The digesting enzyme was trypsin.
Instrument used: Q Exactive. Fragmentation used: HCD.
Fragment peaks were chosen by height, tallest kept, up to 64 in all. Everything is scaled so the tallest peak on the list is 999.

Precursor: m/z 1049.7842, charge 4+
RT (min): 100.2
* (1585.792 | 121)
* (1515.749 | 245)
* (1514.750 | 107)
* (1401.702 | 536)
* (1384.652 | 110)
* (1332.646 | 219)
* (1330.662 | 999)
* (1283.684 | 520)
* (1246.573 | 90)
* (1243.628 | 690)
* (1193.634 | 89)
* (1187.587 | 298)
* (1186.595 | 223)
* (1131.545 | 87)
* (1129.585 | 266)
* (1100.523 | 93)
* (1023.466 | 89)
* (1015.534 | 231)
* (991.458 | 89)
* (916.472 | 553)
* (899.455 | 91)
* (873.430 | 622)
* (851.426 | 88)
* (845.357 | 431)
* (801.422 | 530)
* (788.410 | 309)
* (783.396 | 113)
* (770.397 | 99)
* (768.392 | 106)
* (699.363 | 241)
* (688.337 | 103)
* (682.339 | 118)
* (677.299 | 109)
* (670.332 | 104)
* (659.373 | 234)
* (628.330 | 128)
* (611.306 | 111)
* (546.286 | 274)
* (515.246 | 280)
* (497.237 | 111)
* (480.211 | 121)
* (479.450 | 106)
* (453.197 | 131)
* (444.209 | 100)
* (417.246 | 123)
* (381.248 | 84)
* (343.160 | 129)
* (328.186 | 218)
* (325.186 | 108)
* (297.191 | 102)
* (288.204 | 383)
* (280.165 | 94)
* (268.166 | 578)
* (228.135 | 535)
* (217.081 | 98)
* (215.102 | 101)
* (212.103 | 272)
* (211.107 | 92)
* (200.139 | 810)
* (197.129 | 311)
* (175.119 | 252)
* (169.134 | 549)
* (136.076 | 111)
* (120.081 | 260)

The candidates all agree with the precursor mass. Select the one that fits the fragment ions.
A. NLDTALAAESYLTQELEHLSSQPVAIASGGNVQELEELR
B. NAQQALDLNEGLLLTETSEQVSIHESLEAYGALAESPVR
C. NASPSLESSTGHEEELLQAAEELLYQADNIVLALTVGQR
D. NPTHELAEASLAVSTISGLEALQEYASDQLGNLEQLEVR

Option A. Per candidate, the matched b and y ions number 23 for A, 2 for B, 1 for C and 2 for D.

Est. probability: 99%
Fragment assignments: 136.08 -> immonium Y; 169.13 -> internal PV-CO; 175.12 -> y1; 197.13 -> internal PV; 200.14 -> a2; 211.11 -> b2-NH3; 217.08 -> internal DT; 228.14 -> b2; 268.17 -> internal PVA; 288.20 -> y2; 325.19 -> internal QPV; 343.16 -> b3; 381.25 -> internal PVAI; 417.25 -> y3; 444.21 -> b4; 497.24 -> b5-H2O; 515.25 -> b5; 546.29 -> y4; 611.31 -> b6-NH3; 628.33 -> b6; 659.37 -> y5; 682.34 -> b7-NH3; 699.36 -> b7; 770.40 -> b8; 788.41 -> y6; 899.46 -> b9; 916.47 -> y7; 1015.53 -> y8; 1100.52 -> b20^2; 1129.59 -> y9; 1131.55 -> b11-H2O; 1186.60 -> y10; 1243.63 -> y11; 1330.66 -> y12; 1332.65 -> b25-H2O^2; 1384.65 -> y13-NH3; 1401.70 -> y13; 1515.75 -> y28-NH3^2; 1585.79 -> y15